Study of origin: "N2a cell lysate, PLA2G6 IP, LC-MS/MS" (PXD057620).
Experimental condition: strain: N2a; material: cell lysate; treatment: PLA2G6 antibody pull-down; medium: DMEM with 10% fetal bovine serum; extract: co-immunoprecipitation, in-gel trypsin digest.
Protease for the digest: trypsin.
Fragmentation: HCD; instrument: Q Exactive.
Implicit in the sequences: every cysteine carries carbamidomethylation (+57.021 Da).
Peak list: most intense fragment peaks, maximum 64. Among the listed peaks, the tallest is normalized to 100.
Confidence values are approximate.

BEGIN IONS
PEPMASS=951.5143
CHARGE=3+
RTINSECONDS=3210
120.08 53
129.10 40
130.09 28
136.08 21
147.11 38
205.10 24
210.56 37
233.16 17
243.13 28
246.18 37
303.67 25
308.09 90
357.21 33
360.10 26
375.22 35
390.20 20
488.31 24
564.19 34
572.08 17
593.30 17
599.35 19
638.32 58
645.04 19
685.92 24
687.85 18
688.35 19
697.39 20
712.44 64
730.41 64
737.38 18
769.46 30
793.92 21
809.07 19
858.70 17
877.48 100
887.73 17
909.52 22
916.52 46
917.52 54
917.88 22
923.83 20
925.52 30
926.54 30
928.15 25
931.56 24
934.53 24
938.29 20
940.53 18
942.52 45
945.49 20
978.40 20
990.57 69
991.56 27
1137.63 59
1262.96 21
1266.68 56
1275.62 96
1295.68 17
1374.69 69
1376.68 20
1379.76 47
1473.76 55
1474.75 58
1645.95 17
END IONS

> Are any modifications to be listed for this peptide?
No.

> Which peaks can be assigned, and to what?
y1 +K at 147.11, y2 +V at 246.18, y3 +E at 375.22, y4 +L at 488.31, y6 +NQ at 730.41, y7 +F at 877.48, y8 +I at 990.57, y9 +F at 1137.63, y10 +E at 1266.68, y11 +I at 1379.76, b5 at 599.35, b6 +L at 712.44, b7 +G at 769.46, b8 +F at 916.52, b11 +EDD at 1275.62, b11²⁺ at 638.32, b12 +V at 1374.69, b12²⁺ at 687.85, b13 +V at 1473.76, b13²⁺ at 737.38, b14²⁺ +I at 793.92, y1-H2O at 129.10, y1-NH3 at 130.09, y3-H2O at 357.21, b2-NH3²⁺ at 120.08, internal GF at 205.10, internal EI at 243.13, internal EDD at 360.10, internal IEF at 390.20, b8 M+1 at 917.52, b13 M+1 at 1474.75

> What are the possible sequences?
RVTEILGFEDDVVIEFIFNQLEVK 0.90

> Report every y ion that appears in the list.
y1, y2, y3, y4, y6, y7, y8, y9, y10 and y11.

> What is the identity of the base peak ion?
The annotation at m/z 877.48 is y7, which stands for the last 7 residues (FNQLEVK), charge 1+.

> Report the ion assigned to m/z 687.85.
The ion observed at m/z 687.85 is b12²⁺. It represents the first 12 residues (RVTEILGFEDDV), charge 2+.